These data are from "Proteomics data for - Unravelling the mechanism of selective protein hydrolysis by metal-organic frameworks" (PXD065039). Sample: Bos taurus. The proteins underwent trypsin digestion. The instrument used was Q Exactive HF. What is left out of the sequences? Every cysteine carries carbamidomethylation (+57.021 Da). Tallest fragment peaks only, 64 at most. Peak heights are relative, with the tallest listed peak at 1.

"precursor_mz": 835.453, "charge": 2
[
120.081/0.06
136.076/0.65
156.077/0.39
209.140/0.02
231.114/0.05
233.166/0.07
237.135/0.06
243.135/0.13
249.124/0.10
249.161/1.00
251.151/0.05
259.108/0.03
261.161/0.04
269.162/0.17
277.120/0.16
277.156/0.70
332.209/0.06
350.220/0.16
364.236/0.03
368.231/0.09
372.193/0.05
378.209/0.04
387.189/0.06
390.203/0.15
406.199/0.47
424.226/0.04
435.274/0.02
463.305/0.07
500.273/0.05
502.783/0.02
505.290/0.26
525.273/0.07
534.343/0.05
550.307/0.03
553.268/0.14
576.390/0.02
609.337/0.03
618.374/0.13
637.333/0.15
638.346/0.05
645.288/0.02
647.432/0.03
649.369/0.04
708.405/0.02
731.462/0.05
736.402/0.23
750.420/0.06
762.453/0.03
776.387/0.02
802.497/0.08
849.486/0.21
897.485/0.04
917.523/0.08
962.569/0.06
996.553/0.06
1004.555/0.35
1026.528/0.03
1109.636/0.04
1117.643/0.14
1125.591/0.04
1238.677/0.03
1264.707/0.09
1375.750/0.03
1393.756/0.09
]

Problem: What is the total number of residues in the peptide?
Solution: Number of residues: 14.

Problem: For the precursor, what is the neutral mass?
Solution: 1668.891 Da; that is (m/z − 1.00728) times 2.

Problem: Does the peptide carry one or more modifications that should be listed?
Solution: No modification to report.

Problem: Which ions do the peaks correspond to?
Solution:
| m/z | ion |
|---|---|
| 249.161 | a2 |
| 277.156 | b2 |
| 136.076 | imm(Y) |
| 406.199 | b3 |
| 156.077 | y1 |
| 1004.555 | y9 |
| 505.290 | y4 |
| 269.162 | y2 |
| 350.220 | y3-H2O |
| 277.120 | internal EF |
| 390.203 | internal LEF |
| 1117.643 | y10 |
| 553.268 | b4 |
| 618.374 | y5 |
| 243.135 | internal LE |
| 249.124 | internal EF-CO |
| 368.231 | y3 |
| 1264.707 | y11 |
| 1393.756 | y12 |
| 802.497 | y7 |
| 917.523 | y8 |
| 233.166 | internal FI-CO |
| 463.305 | internal IIHV |
| 525.273 | a4 |
| 237.135 | internal HV |
| 120.081 | imm(F) |
| 387.189 | internal ISDA |
| 251.151 | y2-H2O |
| 731.462 | y6 |
| 372.193 | internal LEF-H2O |
| 261.161 | internal FI |
| 1375.750 | y12-H2O |
| 259.108 | internal EF-H2O |
| 364.236 | internal IIH |
| 209.140 | internal HV-CO |
| 435.274 | internal AIIH |
| 502.783 | y9^2+ |

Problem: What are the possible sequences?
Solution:
- YLEFISDAIIHVLH - almost certain

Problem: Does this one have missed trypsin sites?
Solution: No, none.

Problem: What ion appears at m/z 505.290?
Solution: The peak at m/z 505.290 belongs to y4, i.e. the last 4 residues (HVLH), charge 1+.